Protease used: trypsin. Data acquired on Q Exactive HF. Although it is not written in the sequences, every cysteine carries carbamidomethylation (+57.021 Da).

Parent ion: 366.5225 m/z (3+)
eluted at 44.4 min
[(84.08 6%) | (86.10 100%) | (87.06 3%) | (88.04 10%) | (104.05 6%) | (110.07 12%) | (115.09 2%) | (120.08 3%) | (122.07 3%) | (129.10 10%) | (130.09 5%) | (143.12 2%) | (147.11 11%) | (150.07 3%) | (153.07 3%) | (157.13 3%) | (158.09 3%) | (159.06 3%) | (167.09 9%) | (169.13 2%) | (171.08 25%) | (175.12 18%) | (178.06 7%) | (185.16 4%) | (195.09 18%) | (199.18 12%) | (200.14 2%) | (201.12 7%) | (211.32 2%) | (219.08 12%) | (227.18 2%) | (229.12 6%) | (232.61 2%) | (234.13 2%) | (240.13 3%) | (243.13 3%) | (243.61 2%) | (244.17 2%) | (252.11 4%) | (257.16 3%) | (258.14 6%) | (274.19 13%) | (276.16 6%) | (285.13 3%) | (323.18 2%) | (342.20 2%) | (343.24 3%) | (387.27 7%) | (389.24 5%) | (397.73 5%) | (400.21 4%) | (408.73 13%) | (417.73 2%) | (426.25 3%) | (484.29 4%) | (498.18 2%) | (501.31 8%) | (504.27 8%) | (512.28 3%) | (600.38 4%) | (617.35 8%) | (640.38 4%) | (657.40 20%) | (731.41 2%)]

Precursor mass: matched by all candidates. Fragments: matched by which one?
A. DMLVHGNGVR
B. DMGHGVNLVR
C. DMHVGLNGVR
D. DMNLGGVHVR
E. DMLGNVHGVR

Answer: B
Series b and y, matched ions: 3 for A, 9 for B, 3 for C, 3 for D and 3 for E.

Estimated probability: 0.99
Peak annotations: y1+ = 175.12, y2+ = 274.19, y3+ = 387.27, y4+ = 501.31, y5+ = 600.38, y6+ = 657.40, y7++ = 397.73, y8++ = 426.25, b5+ = 498.18, y1-NH3+ = 158.09, y2-NH3+ = 257.16, y4-NH3+ = 484.29, y6-NH3+ = 640.38, y8-NH3++ = 417.73, a1+ = 88.04, a2+ = 219.08, GH-CO internal = 167.09, GH internal = 195.09, GHG internal = 252.11, Imm-L/I = 86.10, Imm-N = 87.06, Imm-M = 104.05, Imm-H = 110.07